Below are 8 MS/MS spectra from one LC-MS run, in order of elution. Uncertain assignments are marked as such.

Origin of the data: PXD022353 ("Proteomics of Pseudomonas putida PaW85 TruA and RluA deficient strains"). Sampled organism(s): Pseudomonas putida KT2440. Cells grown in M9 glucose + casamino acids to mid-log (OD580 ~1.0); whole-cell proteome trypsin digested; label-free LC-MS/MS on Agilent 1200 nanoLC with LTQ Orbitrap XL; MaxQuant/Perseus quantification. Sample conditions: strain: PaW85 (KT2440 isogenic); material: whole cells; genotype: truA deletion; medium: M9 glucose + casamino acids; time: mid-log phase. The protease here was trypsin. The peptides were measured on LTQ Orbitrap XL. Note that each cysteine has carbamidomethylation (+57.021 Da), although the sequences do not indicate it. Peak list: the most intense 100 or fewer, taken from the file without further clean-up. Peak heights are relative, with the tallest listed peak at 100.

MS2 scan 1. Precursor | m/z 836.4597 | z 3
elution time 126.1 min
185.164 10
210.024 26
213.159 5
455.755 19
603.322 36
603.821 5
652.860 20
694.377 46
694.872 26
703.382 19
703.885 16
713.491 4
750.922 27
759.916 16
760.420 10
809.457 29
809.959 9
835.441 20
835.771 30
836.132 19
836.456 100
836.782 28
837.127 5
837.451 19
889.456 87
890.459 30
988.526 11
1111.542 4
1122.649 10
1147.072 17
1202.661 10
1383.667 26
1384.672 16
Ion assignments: 889.46 is y8 | 988.53 is y9 | 1202.66 is y11 | 603.32 is b11++ | 652.86 is b12++ | 703.38 is b13++ | 759.92 is b14++ | 809.46 is b15++ | 694.38 is b13-H2O++ | 750.92 is b14-H2O++ | 185.16 is internal-LV-CO | 213.16 is internal-LV | 603.82 is b11++ isotope | 703.89 is b13++ isotope | 760.42 is b14++ isotope | 809.96 is b15++ isotope | 890.46 is y8 isotope
Proposed peptides:
- ARLEQAHTGLQVTLVPMVSRGDK picked at isotope +1 (low)
Neutral mass: 2506.357 Da (M+1 peak)

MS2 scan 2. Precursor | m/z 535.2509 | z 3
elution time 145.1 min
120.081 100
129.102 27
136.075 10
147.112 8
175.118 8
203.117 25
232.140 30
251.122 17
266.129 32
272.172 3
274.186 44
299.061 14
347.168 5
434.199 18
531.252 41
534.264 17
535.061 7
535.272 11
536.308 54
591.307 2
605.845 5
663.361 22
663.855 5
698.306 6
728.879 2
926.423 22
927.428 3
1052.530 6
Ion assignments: 175.12 is y1 | 232.14 is y2 | 347.17 is y3 | 434.20 is y4 | 531.25 is y5 | 266.13 is y5++ | 698.31 is b6 | 926.42 is b8 | 120.08 is F immonium | 136.08 is Y immonium | 927.43 is b8 isotope
Proposed peptides:
- KGDFYSIDFPSN(deam)GR (high)
From protein: Uncharacterized protein (PP_1246, Q88NG3)
Neutral mass: 1602.731 Da

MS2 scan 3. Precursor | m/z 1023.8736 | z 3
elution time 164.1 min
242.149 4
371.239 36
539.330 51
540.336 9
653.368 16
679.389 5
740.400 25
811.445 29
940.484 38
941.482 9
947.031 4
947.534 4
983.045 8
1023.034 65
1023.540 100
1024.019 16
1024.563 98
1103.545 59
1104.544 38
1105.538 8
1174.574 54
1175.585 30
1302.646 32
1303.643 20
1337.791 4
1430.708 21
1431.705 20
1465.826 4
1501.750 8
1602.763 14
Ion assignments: 371.24 is y3 | 539.33 is y5 | 653.37 is y6 | 740.40 is y7 | 811.45 is y8 | 940.48 is y9 | 1103.55 is y10 | 1174.57 is y11 | 1302.65 is y12 | 1430.71 is y13 | 1501.75 is y14 | 1602.76 is y15 | 1337.79 is b12 | 1465.83 is b13 | 983.05 is b18++ | 242.15 is internal-LQ | 540.34 is y5 isotope | 941.48 is y9 isotope | 1104.54 is y10 isotope | 1105.54 is y10 2nd isotope | 1175.59 is y11 isotope | 1303.64 is y12 isotope | 1431.71 is y13 isotope
Proposed peptides:
- IEKPVKVVDN(deam)TLQTAQQAYEASNPAPVR picked at isotope +2 (medium)
- IEKPVKVVDNTLQ(deam)TAQQAYEASNPAPVR picked at isotope +2 (very low)
From protein: Cell division protein FtsZ (ftsZ, Q59692)
Neutral mass: 3068.599 Da (M+2 peak)

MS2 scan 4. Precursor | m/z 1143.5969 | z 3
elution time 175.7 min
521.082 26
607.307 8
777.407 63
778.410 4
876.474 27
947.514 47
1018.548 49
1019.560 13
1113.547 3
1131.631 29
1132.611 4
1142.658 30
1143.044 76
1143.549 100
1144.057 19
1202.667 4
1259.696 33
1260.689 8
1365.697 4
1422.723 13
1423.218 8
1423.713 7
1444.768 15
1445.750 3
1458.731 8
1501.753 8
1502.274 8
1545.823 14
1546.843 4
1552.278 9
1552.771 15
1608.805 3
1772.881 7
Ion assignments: 607.31 is y6 | 777.41 is y8 | 876.47 is y9 | 947.51 is y10 | 1018.55 is y11 | 1131.63 is y12 | 1202.67 is y13 | 1259.70 is y14 | 1444.77 is y16 | 1545.82 is y17 | 1365.70 is y29++ | 1422.72 is y30++ | 1501.75 is y32++ | 1552.28 is y33++ | 1608.81 is y34++ | 778.41 is y8 isotope | 1019.56 is y11 isotope | 1260.69 is y14 isotope | 1423.22 is y30++ isotope | 1423.71 is y30++ 2nd isotope | 1552.77 is y33++ isotope
Proposed peptides:
- LVLTSANGQDIKLDN(deam)GSGVTGQGALAAVGLNSGTTK (medium)
- LVLTSAN(deam)GQDIKLDNGSGVTGQGALAAVGLNSGTTK (very low)
- LVLTSANGQ(deam)DIKLDNGSGVTGQGALAAVGLNSGTTK (very low)
These differ only in where the modification sits.
From protein: Flagellin (fliC, Q88ES5)
Neutral mass: 3427.769 Da

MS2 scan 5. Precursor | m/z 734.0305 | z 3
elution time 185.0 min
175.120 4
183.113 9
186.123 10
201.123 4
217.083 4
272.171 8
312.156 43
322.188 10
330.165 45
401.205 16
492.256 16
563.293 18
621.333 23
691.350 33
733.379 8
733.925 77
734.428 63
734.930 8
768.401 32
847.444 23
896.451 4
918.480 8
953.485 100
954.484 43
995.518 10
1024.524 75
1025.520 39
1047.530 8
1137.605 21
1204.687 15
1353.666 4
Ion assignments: 175.12 is y1 | 272.17 is y2 | 492.26 is y4 | 563.29 is y5 | 691.35 is y6 | 847.44 is y8 | 918.48 is y9 | 1047.53 is y10
Proposed peptides:
- AGNNPLFHAMVEAGVQAGYPR picked at isotope +1 (fairly high)
From protein: Oxygen-dependent choline dehydrogenase (betA, Q88CW6)
Neutral mass: 2199.070 Da (M+1 peak)

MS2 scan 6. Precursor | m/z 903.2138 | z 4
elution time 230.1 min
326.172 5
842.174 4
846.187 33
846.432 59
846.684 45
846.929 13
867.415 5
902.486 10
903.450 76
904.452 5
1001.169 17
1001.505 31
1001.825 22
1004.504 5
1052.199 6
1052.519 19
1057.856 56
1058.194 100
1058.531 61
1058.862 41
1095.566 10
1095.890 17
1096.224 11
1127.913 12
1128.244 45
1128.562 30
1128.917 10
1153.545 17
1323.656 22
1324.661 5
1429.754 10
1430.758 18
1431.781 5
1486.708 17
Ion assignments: 867.42 is y7 | 1052.52 is y9 | 1153.55 is y10 | 1323.66 is y12 | 1486.71 is y13 | 1001.17 is y26+++ | 1057.86 is y28+++ | 1095.57 is y29+++ | 1127.91 is y30+++ | 846.19 is y30++++ | 326.17 is b3 | 1429.75 is b26++ | 846.43 is y30++++ isotope | 846.68 is y30++++ 2nd isotope | 846.93 is y30++++ 3rd isotope | 1001.51 is y26+++ isotope | 1058.19 is y28+++ isotope | 1058.53 is y28+++ 2nd isotope | 1058.86 is y28+++ 3rd isotope | 1128.24 is y30+++ isotope | 1324.66 is y12 isotope
Proposed peptides:
- LDPLGLWQRPAPVDLSIN(deam)HYGLTNADLDTTFR (very low)
- LDPLGLWQRPAPVDLSINHYGLTNADLDTTFR picked at isotope +1 (very low)
- LDPLGLWQ(deam)RPAPVDLSINHYGLTNADLDTTFR (very low)
From protein: 2-oxoglutarate dehydrogenase E1 component (sucA, Q88FA9)
Neutral mass: 3608.826 Da

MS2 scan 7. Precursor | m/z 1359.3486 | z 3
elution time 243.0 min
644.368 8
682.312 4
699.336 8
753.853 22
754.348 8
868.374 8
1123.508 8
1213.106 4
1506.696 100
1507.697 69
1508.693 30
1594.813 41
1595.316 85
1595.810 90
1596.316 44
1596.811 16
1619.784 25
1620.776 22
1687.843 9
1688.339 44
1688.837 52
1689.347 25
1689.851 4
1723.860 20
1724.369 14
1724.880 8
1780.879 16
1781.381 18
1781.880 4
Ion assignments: 644.37 is y6 | 1123.51 is y10 | 1506.70 is y14 | 753.85 is y14++ | 1619.78 is y15 | 1594.81 is y29++ | 1687.84 is y31++ | 699.34 is b7 | 682.31 is b7-NH3 | 868.37 is b9-NH3 | 754.35 is y14++ isotope | 1507.70 is y14 isotope | 1508.69 is y14 2nd isotope | 1595.32 is y29++ isotope | 1595.81 is y29++ 2nd isotope | 1596.32 is y29++ 3rd isotope | 1620.78 is y15 isotope | 1688.34 is y31++ isotope | 1688.84 is y31++ 2nd isotope | 1689.35 is y31++ 3rd isotope
Proposed peptides:
- TNLGQNAGEPNLLDVLSPDKYTILPNTAGCFDAVEAVR picked at isotope +3 (very low)
- TNLGQNAGEPN(deam)LLDVLSPDKYTILPNTAGCFDAVEAVR picked at isotope +2 (very low)
- TNLGQN(deam)AGEPNLLDVLSPDKYTILPNTAGCFDAVEAVR picked at isotope +2 (very low)
Either deamidation, or the instrument picked a heavier isotope.
Neutral mass: 4075.024 Da (M+3 peak)

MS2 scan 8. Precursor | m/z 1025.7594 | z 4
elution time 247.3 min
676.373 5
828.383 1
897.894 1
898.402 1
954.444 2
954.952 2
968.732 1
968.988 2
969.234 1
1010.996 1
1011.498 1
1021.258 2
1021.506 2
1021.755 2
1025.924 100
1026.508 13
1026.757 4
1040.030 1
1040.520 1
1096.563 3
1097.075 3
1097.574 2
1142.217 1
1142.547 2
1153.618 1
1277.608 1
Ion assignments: 676.37 is y6 | 1040.03 is y20++ | 1096.56 is y21++ | 897.89 is b15++ | 954.44 is b16++ | 1011.00 is b17++ | 1021.26 is p-NH3++++ | 898.40 is b15++ isotope | 954.95 is b16++ isotope | 1011.50 is b17++ isotope | 1021.51 is p-NH3++++ isotope | 1021.76 is p-NH3++++ 2nd isotope
Proposed peptides:
- LDHEQSEDRFAELSHILFDQAALAAGDSLKDPAAYVR picked at isotope +1 (low)
Neutral mass: 4099.008 Da (M+1 peak)